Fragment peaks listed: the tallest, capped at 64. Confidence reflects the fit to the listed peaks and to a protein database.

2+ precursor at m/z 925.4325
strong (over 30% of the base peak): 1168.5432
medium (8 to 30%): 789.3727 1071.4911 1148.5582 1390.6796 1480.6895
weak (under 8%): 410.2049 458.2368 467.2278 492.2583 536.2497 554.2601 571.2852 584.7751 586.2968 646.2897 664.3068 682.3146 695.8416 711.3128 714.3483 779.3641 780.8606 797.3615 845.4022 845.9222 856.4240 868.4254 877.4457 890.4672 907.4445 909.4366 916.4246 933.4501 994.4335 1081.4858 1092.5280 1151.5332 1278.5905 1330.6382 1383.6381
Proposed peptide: TGGGPPSQPPEMQQPADR (secure, 99%)
Chemical formula: C76H120N24O28S; Calculated monoisotopic mass: 1848.8425 Da; Precursor error: +4.3 ppm; Bond coverage: 10 of 17; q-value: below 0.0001; From protein: Micronemal protein 1 (MIC1, O00834); Protein positions: 262-279; Taxon: Toxoplasma gondii; Precursor neutral mass: 1848.850 Da; Order not shown by the fragments: T1-G4, P10-E11, P15-R18
Peaks accounted for: [(458.2368, "y4"), (586.2968, "y5"), (714.3483, "y6"), (845.4022, "y7"), (1071.4911, "y9"), (536.2497, "y9(2+)"), (1168.5432, "y10"), (584.7751, "y10(2+)"), (1383.6381, "y12"), (1480.6895, "y13"), (789.3727, "y14(2+)"), (467.2278, "b6"), (554.2601, "b7"), (682.3146, "b8"), (779.3641, "b9"), (1278.5905, "y11-18"), (780.8606, "y14-17(2+)"), (664.3068, "b8-18"), (916.4246, "parent-18(2+)"), (410.2049, "internal PPSQ"), (711.3128, "internal PPEMQQ")]

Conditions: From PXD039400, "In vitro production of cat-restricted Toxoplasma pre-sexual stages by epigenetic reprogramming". Species listed for the study: Homo sapiens and Toxoplasma gondii RH. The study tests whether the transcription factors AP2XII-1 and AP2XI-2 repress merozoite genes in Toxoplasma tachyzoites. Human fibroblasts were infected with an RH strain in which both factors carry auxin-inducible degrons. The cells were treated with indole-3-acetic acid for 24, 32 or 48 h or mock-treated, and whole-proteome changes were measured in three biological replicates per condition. The peptides come from proteins digested with trypsin. The instrument used was Q Exactive HF.